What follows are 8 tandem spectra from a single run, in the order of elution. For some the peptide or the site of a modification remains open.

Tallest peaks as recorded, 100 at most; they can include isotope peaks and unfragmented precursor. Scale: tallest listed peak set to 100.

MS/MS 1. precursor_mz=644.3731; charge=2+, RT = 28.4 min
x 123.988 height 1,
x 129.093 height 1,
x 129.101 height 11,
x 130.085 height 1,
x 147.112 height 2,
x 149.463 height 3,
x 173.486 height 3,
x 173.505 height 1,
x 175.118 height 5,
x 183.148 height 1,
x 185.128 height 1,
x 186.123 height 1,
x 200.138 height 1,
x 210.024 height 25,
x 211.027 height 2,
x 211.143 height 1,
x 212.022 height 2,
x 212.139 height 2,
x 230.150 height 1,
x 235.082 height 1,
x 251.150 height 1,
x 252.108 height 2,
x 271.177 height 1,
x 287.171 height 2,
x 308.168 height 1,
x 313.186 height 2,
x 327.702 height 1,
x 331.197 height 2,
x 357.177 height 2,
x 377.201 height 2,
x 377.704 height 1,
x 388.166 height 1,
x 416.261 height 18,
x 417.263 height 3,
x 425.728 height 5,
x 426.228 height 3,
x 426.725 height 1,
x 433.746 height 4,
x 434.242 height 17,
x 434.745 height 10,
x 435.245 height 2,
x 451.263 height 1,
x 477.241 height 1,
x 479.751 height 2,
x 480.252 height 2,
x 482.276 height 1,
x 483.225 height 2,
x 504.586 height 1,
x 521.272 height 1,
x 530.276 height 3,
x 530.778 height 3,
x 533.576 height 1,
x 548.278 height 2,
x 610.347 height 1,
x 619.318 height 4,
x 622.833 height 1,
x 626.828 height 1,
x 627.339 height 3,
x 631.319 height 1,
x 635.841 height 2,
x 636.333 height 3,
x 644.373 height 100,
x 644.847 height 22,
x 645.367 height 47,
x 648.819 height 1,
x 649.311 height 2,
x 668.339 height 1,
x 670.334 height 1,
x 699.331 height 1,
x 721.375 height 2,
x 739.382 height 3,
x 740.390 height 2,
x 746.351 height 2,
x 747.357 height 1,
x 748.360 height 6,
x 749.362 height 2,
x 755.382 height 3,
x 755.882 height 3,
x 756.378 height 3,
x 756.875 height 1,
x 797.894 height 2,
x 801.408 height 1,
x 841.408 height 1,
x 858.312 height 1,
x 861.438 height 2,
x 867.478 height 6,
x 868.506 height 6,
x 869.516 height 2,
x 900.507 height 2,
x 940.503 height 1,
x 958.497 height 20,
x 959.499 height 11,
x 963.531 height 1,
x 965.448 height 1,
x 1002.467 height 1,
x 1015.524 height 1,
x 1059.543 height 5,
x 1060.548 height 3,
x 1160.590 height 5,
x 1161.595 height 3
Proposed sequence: not identified
Several fragments fit a peptide of similar m/z: KTTPIEAASSGAR, charge 2, m/z 644.85; its peaks: y1 175.118, b2 230.150, b3 331.197, y5 477.241, y6 548.278, y7 619.318, y8 748.360, y9 861.438, y10 958.497, y11 1059.543, y12 1160.590

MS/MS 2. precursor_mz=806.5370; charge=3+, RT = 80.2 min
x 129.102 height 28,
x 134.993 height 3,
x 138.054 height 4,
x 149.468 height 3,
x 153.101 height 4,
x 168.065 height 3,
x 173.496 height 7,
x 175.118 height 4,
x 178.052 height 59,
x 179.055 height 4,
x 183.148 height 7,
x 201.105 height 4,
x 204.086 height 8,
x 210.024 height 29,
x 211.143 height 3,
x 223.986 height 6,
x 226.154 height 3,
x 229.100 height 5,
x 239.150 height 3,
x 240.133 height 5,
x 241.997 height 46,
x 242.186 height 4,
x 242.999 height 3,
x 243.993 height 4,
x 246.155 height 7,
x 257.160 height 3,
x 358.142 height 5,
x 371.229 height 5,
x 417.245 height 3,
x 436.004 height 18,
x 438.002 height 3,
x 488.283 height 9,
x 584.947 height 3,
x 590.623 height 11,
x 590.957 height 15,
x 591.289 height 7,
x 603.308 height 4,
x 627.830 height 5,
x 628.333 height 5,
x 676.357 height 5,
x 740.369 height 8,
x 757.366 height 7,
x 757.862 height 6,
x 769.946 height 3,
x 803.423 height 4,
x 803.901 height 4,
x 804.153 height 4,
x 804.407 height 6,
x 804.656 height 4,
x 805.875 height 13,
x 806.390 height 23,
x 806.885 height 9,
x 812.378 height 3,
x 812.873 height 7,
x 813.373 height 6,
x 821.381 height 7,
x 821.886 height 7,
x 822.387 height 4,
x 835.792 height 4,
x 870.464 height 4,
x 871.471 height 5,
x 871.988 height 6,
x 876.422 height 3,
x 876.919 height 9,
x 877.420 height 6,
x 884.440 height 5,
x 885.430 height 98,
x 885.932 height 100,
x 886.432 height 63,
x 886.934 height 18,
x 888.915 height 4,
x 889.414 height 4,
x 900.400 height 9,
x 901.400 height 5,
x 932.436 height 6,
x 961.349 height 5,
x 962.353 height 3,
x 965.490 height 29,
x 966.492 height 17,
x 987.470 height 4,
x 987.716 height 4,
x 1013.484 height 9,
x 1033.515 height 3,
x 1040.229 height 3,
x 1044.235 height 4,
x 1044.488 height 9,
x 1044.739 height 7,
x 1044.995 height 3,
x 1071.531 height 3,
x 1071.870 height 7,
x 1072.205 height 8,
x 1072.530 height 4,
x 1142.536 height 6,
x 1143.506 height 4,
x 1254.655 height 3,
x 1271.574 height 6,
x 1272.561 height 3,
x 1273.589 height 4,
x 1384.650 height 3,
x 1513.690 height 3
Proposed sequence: none found

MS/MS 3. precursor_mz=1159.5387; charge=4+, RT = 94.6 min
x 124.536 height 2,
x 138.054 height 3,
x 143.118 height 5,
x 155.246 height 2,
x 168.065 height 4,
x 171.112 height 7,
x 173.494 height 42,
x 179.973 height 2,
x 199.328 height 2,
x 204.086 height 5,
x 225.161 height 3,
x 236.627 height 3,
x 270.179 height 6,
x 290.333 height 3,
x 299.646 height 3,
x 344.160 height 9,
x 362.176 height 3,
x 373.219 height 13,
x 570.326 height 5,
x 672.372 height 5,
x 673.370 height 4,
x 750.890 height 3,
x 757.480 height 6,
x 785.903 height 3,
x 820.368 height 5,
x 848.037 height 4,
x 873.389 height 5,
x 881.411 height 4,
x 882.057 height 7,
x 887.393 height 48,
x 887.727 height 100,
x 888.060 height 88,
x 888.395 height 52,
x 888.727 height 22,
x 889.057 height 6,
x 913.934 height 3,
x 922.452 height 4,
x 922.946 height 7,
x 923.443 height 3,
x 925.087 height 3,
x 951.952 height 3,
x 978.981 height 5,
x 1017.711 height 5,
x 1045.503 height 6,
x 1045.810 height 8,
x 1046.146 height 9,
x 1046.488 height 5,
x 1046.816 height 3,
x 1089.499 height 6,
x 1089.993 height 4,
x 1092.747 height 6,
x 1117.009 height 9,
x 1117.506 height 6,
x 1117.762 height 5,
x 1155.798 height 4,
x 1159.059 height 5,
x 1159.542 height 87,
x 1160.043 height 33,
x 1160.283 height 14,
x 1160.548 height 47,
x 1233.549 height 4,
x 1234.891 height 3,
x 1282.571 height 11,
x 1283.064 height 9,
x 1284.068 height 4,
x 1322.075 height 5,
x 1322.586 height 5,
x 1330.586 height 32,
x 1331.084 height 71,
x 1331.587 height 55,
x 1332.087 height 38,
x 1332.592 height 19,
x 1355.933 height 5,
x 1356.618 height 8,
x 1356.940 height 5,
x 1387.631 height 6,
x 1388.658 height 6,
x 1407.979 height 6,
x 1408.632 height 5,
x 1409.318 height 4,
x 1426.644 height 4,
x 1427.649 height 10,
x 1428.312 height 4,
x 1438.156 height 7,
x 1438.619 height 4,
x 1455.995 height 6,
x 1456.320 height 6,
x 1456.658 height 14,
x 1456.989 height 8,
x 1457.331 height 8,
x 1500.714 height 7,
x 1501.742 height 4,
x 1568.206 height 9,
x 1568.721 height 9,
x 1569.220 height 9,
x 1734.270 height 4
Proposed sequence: unidentified

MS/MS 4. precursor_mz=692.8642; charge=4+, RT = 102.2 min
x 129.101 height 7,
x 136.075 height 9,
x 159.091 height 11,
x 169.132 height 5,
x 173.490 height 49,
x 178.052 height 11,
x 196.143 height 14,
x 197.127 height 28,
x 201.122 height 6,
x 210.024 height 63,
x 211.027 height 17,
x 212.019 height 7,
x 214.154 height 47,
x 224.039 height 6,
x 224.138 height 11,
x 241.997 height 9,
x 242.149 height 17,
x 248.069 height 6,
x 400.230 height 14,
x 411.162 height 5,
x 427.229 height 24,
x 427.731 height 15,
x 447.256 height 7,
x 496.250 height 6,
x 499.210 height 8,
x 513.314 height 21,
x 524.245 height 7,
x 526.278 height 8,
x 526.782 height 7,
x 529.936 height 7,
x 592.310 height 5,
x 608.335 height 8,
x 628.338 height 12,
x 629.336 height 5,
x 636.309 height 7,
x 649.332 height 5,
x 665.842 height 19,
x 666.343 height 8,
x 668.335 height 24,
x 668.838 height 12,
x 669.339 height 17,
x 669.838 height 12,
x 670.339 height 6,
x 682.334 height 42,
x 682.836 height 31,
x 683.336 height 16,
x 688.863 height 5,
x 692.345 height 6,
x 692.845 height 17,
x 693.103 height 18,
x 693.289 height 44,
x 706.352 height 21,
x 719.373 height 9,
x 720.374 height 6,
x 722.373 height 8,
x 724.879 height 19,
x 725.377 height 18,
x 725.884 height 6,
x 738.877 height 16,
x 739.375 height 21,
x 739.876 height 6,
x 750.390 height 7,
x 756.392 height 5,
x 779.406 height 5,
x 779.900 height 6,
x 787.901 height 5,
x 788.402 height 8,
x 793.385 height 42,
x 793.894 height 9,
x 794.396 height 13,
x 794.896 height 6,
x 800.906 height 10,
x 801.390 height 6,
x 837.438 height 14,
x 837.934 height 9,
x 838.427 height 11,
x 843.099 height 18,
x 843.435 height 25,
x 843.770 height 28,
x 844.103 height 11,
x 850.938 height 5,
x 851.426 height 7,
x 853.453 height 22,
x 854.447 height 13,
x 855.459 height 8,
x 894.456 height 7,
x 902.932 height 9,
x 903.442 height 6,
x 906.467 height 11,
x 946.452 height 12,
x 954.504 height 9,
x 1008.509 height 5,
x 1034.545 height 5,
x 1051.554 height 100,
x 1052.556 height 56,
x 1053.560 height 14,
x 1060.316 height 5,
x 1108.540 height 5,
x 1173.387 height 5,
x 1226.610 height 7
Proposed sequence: QLPSAGADKNLVTGDHIPTPQDLPQR
Confidence: 90%
Competing matches: nothing close
Fragment annotation:
1051.554,y9
1052.556,y9+i
214.154,a2
843.770,y24(3+)+2i
843.435,y24(3+)+i
427.229,y7(2+)
668.335,b14-NH3(2+)
853.453,y7
739.375,y6-NH3
513.314,y4
843.099,y24(3+)
242.149,b2
669.339,b14-NH3(2+)+2i
427.731,y7(2+)+i
400.230,y3
837.438,y15(2+)
1053.560,y9+2i
628.338,y5
668.838,b14-NH3(2+)+i
669.838,b14-NH3(2+)+3i
224.138,b2-H2O
844.103,y24(3+)+3i
837.934,y15(2+)+i
954.504,y8
526.278,y9(2+)
499.210,internal PSAGAD
788.402,y14(2+)+i
851.426,b9-NH3
526.782,y9(2+)+i
756.392,y6
787.901,y14(2+)
629.336,y5+i
850.938,b17-NH3(2+)
1034.545,y9-NH3
411.162,internal TGDH

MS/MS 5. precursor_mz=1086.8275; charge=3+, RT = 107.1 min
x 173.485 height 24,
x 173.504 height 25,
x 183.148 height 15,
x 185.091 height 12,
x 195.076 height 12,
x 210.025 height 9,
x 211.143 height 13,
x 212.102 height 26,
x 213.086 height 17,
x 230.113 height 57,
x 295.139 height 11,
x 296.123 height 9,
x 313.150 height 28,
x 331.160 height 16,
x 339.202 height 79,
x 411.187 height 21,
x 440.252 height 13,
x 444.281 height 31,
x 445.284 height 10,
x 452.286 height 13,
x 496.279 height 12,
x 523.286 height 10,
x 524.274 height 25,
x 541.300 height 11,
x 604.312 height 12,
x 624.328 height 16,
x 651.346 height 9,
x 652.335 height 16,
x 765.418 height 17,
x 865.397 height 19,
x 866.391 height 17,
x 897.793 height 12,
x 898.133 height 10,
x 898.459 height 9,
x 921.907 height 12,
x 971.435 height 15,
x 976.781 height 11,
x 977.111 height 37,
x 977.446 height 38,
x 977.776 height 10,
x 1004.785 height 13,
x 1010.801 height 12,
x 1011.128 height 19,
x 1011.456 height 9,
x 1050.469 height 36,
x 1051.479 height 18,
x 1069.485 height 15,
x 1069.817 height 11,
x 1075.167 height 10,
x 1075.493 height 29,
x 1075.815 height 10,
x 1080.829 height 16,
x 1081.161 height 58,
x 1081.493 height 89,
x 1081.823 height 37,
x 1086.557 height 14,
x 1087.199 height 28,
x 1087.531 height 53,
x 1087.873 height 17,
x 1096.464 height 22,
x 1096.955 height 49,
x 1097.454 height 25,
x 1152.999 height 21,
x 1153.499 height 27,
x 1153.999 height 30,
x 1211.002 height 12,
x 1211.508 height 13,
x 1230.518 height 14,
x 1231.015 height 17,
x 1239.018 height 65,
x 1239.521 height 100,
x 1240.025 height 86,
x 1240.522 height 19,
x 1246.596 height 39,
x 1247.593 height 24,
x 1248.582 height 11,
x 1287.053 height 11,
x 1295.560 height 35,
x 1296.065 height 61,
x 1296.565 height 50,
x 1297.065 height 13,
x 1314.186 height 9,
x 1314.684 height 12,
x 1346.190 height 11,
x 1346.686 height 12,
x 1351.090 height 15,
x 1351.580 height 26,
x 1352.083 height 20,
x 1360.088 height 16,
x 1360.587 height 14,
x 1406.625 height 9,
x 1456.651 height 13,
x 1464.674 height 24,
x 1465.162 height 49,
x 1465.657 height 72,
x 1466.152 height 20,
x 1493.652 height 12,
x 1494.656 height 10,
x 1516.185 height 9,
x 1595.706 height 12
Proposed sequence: QTTPLQIGDIGC(+57.02)DQHTSC(+57.02)PVGQTC(+57.02)C(+57.02)PSLK
Confidence: 99%
Competing matches: nothing close
Fragment annotation:
1239.521,y22(2+)+i
1081.493,parent-NH3(3+)+i
1240.025,y22(2+)+2i
339.202,internal PLQ
1239.018,y22(2+)
1296.065,y23(2+)+i
1081.161,parent-NH3(3+)
230.113,b2
1296.565,y23(2+)+2i
1246.596,y11
977.446,y26(3+)+2i
1081.823,parent-NH3(3+)+2i
977.111,y26(3+)+i
1050.469,y9
1295.560,y23(2+)
444.281,y4
1153.999,y20(2+)+2i
313.150,b3-H2O
1153.499,y20(2+)+i
212.102,b2-H2O
524.274,b5-NH3
1247.593,y11+i
1464.674,y26(2+)
1096.464,y19(2+)
411.187,b4-NH3
1152.999,y20(2+)
865.397,y7
1240.522,y22(2+)+3i
1051.479,y9+i
765.418,b7-NH3
213.086,b2-NH3
1231.015,y22-NH3(2+)+i
1080.829,parent-H2O(3+)
331.160,b3
652.335,b6-NH3
183.148,internal PL-CO
1351.090,y24-NH3(2+)
1230.518,y22-NH3(2+)
1456.651,b26(2+)
1297.065,y23(2+)+3i
440.252,internal TPLQ
452.286,internal PLQI
211.143,internal PL
1493.652,y13
604.312,y5
185.091,internal PS
921.907,y16-NH3(2+)
1287.053,y23-NH3(2+)
976.781,y26(3+)
541.300,b5
977.776,y26(3+)+3i
445.284,y4+i
523.286,b5-H2O
1494.656,y13+i
651.346,b6-H2O
1406.625,y12

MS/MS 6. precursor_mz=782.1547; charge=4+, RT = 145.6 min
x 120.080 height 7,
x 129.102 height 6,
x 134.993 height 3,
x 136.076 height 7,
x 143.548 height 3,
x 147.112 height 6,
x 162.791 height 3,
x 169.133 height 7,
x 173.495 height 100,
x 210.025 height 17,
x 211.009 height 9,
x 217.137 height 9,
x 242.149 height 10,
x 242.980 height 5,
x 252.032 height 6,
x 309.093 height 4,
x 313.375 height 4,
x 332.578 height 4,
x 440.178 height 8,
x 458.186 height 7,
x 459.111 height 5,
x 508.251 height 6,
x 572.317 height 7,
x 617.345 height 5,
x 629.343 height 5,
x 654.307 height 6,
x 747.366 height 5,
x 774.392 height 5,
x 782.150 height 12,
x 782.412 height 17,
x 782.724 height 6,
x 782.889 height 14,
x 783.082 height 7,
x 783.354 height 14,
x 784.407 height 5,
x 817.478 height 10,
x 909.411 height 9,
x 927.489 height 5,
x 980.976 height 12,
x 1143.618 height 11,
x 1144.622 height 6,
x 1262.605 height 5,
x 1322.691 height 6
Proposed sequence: not identified

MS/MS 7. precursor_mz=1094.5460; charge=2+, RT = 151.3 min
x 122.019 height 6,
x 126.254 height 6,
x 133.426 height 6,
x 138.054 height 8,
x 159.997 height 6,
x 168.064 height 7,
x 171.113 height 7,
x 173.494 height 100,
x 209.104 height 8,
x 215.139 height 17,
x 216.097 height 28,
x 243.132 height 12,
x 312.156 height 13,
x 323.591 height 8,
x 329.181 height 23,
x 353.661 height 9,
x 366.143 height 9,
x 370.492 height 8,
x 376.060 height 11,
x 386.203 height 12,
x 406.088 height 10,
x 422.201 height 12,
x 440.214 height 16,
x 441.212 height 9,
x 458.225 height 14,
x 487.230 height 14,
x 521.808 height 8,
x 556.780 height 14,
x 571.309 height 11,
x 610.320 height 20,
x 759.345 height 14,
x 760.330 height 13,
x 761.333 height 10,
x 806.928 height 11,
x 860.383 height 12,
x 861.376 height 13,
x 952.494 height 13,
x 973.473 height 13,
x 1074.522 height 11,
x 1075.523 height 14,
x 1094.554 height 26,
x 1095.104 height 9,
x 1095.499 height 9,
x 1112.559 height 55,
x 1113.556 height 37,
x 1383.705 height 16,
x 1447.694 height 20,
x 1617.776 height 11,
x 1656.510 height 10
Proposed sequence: unknown
Several fragments fit a peptide of similar m/z: EISQLGISGDITLTSANHAM(+15.99)I, charge 2, m/z 1094.05; its peaks: b2 243.132, b4 458.225, y4 487.230, b5 571.309, y7 759.345, y9 973.473, y10 1074.522

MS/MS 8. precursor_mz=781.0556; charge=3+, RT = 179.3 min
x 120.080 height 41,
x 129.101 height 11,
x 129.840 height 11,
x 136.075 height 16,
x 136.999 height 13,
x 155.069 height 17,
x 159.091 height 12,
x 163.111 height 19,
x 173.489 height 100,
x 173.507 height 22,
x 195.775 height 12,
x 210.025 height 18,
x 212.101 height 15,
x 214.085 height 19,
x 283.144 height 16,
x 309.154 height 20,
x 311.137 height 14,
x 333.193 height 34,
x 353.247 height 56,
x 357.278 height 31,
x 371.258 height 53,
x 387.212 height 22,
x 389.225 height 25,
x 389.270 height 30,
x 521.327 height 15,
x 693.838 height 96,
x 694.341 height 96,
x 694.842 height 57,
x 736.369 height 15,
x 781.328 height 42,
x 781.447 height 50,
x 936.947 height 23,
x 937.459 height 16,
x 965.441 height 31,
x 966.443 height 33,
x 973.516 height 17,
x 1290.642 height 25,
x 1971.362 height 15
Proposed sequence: unidentified

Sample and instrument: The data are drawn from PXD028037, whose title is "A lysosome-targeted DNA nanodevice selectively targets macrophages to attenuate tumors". This one is from Mus musculus. Proteins were proteolysed with trypsin. The instrument in this experiment was Orbitrap Fusion Lumos; ions were fragmented by HCD.